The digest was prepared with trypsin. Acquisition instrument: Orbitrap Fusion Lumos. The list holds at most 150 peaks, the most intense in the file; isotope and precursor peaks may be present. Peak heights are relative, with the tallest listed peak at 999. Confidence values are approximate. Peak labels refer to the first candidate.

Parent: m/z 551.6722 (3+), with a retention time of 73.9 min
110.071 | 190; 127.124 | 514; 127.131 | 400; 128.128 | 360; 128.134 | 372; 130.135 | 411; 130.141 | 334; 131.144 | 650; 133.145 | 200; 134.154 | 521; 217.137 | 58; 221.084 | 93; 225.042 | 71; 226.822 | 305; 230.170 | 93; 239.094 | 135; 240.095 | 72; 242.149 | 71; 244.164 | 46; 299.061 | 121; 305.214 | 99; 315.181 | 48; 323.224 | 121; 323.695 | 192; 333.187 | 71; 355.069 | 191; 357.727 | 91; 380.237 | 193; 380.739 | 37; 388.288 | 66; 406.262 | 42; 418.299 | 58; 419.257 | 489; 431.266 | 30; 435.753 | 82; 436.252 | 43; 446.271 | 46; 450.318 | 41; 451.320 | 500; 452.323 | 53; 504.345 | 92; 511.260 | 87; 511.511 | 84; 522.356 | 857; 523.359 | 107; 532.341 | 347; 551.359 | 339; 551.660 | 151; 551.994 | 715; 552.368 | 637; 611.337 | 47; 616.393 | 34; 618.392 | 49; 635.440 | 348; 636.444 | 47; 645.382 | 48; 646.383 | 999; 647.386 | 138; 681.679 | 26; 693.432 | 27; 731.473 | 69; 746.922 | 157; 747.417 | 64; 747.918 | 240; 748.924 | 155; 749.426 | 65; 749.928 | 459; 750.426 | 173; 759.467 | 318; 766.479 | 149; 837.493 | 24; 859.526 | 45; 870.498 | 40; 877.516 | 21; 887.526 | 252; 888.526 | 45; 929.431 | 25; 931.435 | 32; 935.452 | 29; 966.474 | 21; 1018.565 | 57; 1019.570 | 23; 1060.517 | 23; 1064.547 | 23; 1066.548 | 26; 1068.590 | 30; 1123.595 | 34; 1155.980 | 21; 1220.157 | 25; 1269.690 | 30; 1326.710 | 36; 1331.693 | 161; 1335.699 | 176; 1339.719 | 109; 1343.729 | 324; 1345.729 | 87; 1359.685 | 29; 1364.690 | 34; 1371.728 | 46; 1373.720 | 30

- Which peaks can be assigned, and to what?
  y1 = 451.32, y2 = 522.36, y3 = 635.44, y4 = 766.48, b1 = 419.26, b2 = 532.34, b3 = 646.38, b4 = 759.47, b5 = 887.53, b6 = 1018.57, y5-NH3 = 877.52, b5-NH3 = 870.50, a2 = 504.35, a3 = 618.39, a4 = 731.47, a5 = 859.53, int LQ = 242.15, tag ion = 305.21, reporter ion = 127.12, reporter ion = 127.13, reporter ion = 128.13, reporter ion = 128.13, reporter ion = 130.14, reporter ion = 130.14, reporter ion = 131.14, reporter ion = 133.15, reporter ion = 134.15, y1 M+1 = 452.32, y2 M+1 = 523.36, y3 M+1 = 636.44, b3 M+1 = 647.39, b5 M+1 = 888.53, b6 M+1 = 1019.57

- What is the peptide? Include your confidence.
  [TMTpro]-NINLQMIAK[TMTpro]
Confidence: 99%

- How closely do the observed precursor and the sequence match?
  Theory gives m/z 551.6720; the error is then +0.4 ppm.

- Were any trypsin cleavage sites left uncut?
  No, none.

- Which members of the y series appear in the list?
  y1, y2, y3 and y4.